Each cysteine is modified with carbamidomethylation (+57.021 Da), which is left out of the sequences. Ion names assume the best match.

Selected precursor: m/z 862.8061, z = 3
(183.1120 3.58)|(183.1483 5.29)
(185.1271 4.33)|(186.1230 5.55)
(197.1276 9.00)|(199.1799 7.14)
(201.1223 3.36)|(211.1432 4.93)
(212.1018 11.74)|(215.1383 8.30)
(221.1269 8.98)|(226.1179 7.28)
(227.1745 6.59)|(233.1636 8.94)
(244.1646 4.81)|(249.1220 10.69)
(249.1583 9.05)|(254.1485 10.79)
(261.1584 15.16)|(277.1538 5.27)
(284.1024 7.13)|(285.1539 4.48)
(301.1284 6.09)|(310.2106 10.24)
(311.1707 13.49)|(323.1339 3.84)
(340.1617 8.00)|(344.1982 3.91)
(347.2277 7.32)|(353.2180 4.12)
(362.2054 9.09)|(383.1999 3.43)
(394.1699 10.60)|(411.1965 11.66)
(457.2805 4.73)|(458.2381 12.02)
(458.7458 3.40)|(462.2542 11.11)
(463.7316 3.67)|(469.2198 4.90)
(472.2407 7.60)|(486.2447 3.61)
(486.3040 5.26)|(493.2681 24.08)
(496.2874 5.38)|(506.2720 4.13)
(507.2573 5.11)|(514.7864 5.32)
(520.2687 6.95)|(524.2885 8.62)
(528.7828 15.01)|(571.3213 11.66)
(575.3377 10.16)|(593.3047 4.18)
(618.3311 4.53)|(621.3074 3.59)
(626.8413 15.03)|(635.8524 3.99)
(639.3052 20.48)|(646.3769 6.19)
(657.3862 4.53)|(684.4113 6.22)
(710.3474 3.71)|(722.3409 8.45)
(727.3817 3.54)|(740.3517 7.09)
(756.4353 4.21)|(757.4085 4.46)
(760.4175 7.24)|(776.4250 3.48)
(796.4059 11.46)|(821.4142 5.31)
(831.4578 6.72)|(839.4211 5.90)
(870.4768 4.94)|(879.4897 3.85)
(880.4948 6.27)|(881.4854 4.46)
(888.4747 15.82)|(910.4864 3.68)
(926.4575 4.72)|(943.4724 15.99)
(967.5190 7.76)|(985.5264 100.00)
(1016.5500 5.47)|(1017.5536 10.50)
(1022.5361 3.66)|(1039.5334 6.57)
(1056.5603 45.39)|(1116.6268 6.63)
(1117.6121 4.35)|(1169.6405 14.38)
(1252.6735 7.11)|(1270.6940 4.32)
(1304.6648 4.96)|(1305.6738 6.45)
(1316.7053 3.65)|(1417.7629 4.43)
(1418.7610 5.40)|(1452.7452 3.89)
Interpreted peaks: y3 347.2277, y4 462.2542, y5 575.3377, y6 646.3769, y7 760.4175, y8 831.4578, y9 888.4747, y10 985.5264, y10 2+ 493.2681, y13 1316.7053, b2 301.1284, b4 486.2447, b7 796.4059, b8 943.4724, b8 2+ 472.2407, b9 1056.5603, b9 2+ 528.7828, b10 1169.6405, b11 1270.6940, b11 2+ 635.8524, b12 1417.7629, y10-H2O 967.5190, b2-NH3 284.1024, b4-NH3 469.2198, b8-NH3 926.4575, b8-NH3 2+ 463.7316, b9-NH3 1039.5334, b9-NH3 2+ 520.2687, b11-H2O 1252.6735, b11-H2O 2+ 626.8413, b13-NH3 2+ 757.4085, int TV-H2O 183.1120, int LA 185.1271, int GK 186.1230, int IT-H2O 197.1276, int LI-CO 199.1799, int TV 201.1223, int PN 212.1018, int IT 215.1383, int TF-CO 221.1269, int APG 226.1179, int LI 227.1745, int FL-CO 233.1636, int TF 249.1220, int FL 261.1584, int PNV 311.1707, int PGAN 340.1617, int ITF-H2O 344.1982, int ITF 362.2054, int PGANA 411.1965, int PNVF 458.2381, int PNVFL 571.3213, b12 iso1 1418.7610
Matches: {"WNGKPNVFLITFLAPGANALDTVK": "confident"}
Modified residues: none
Precursor error: -1.6 ppm
Share of listed intensity explained: 68%
Bonds covered: 16 of 23
Protein match: Multidrug efflux system protein (NITMOv2_0025, A0A0K2G6J6)
Protein positions: 283-306
Taxon: Nitrospira moscoviensis
Order not fixed by the main ion series: W1-N2, G3-K4, P5-V7, L13-A14, T22-K24

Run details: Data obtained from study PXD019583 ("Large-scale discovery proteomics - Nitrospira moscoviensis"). The origin of the sample is Nitrospira moscoviensis. The sample was digested using trypsin. These spectra were measured on Q Exactive.